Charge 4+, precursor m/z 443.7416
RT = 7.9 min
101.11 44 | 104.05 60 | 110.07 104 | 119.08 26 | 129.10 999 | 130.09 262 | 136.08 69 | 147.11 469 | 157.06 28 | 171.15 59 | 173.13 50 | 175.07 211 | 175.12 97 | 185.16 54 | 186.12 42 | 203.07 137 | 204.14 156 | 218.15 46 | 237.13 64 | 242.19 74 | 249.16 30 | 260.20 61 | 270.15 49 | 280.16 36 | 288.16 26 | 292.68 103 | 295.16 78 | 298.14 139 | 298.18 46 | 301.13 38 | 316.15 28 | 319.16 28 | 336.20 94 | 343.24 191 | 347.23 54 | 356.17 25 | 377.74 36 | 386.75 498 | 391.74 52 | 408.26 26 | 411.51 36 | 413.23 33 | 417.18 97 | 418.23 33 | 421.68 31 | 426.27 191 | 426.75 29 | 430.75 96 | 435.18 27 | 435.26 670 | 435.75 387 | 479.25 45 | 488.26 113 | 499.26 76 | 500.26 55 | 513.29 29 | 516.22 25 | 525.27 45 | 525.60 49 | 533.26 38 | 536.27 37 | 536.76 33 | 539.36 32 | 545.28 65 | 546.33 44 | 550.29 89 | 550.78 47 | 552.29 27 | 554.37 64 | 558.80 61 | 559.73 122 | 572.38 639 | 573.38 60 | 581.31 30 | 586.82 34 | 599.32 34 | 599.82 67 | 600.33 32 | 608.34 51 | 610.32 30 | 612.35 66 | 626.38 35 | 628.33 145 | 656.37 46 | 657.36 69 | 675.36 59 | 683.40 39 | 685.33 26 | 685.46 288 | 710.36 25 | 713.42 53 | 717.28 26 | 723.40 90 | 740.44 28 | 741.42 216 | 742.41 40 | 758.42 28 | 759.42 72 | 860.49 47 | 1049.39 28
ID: VVHYLANN(+0.98)GKEKVDGK
P(correct): 98%
Modified residues: deamidation on N8; Error: +6.1 ppm; Intensity explained: 34%; Backbone bonds with an ion: 13 of 15; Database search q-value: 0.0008; Source protein: CRISPR-associated protein Csh2 (DEACI_0126, A0A8S0XCT7); Protein positions: 80-95; Precursor neutral mass: 1770.937 Da; Order not shown by the fragments: G9-K10
Annotation: 147.11 y1, 204.14 y2, 319.16 y3, 418.23 y4, 546.33 y5, 675.36 y6, 860.49 y8, 430.75 y8++, 488.26 y9++, 545.28 y10++, 525.27 y14+++, 336.20 b3, 499.26 b4, 612.35 b5, 683.40 b6, 129.10 y1-H2O, 130.09 y1-NH3, 186.12 y2-H2O, 657.36 y6-H2O, 479.25 y9-H2O++, 536.27 y10-H2O++, 536.76 y10-NH3++, 628.33 y12-H2O++, 710.36 y13-NH3++, 171.15 a2, 101.11 immonium K, 110.07 immonium H, 136.08 immonium Y

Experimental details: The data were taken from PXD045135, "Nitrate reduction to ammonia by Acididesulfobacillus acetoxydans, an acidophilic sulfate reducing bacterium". The sample material stems from Acididesulfobacillus acetoxydans. Experimental condition: strain: DSM 29876; material: cells; medium: anoxic basal medium with glycerol and yeast extract; time: mid-exponential phase; treatment: nitrate as electron acceptor (20 mM nitrate). The protease here was trypsin. The peptide ions were fragmented by HCD; the mass spectrometer was Orbitrap Exploris 480.